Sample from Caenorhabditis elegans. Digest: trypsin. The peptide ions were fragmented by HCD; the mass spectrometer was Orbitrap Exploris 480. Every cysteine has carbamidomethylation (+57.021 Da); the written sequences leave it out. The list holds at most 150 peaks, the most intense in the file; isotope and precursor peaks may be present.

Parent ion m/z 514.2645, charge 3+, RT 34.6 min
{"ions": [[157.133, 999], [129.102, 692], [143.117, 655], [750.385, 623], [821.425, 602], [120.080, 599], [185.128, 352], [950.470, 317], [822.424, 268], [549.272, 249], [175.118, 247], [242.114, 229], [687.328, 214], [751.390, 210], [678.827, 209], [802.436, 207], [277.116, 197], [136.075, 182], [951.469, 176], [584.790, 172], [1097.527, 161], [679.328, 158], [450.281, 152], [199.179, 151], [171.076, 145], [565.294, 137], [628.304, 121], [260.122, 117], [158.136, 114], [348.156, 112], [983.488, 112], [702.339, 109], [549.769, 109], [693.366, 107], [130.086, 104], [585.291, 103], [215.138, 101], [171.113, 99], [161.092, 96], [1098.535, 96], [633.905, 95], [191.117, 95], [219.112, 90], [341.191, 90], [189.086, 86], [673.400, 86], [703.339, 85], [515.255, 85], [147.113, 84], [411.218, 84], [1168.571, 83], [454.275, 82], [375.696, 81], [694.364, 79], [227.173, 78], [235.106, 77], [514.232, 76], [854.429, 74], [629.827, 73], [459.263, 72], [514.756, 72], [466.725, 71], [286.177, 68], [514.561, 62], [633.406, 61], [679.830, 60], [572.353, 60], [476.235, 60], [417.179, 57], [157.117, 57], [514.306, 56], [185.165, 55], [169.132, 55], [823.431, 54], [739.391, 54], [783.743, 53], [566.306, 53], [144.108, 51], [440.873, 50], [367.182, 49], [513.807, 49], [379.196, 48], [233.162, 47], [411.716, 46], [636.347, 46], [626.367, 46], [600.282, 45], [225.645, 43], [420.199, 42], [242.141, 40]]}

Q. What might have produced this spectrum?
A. ALTSAFEAGGADFKR
Assignment confidence: 0.99

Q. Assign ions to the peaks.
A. 157.133 -> a2 | 750.385 -> y7 | 821.425 -> y8 | 120.080 -> F immonium | 185.128 -> b2 | 950.470 -> y9 | 822.424 -> y8 13C | 549.272 -> y10^2 | 175.118 -> y1 | 242.114 -> internal TSA-H2O | 751.390 -> y7 13C | 678.827 -> y13^2 | 277.116 -> internal FE | 951.469 -> y9 13C | 584.790 -> y11^2 | 1097.527 -> y10 | 679.328 -> y13^2 13C | 450.281 -> y3 | 171.076 -> internal TS-H2O | 628.304 -> y12^2 | 260.122 -> internal TSA | 158.136 -> a2 13C | 348.156 -> internal AFE | 702.339 -> b7-H2O | 549.769 -> y10^2 13C | 693.366 -> y6 | 585.291 -> y11^2 13C | 215.138 -> internal LT | 161.092 -> internal TS-CO | 1098.535 -> y10 13C | 191.117 -> internal AF-CO | 219.112 -> internal AF | 189.086 -> internal TS | 703.339 -> b7-H2O 13C | 411.218 -> y8^2 | 1168.571 -> y11 | 375.696 -> y7^2 | 694.364 -> y6 13C | 466.725 -> y9-H2O^2 | 286.177 -> b3 | 679.830 -> y13^2 13C2 | 823.431 -> y8 13C2 | 367.182 -> y7-NH3^2 | 411.716 -> y8^2 13C | 636.347 -> y5 | 225.645 -> y3^2

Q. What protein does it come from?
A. Proteasome component Ecm29 N-terminal domain-containing protein (ecps-1, Q18983), residues 1571 to 1585; number of other genes with the same peptide: 1.

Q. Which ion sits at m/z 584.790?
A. The ion y11^2 accounts for m/z 584.790: the last 11 residues (AFEAGGADFKR), charge 2+.

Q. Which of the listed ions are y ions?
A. y1, y3, y5, y6, y7, y8, y9, y10, y11, y12 and y13.

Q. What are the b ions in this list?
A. b2 and b3.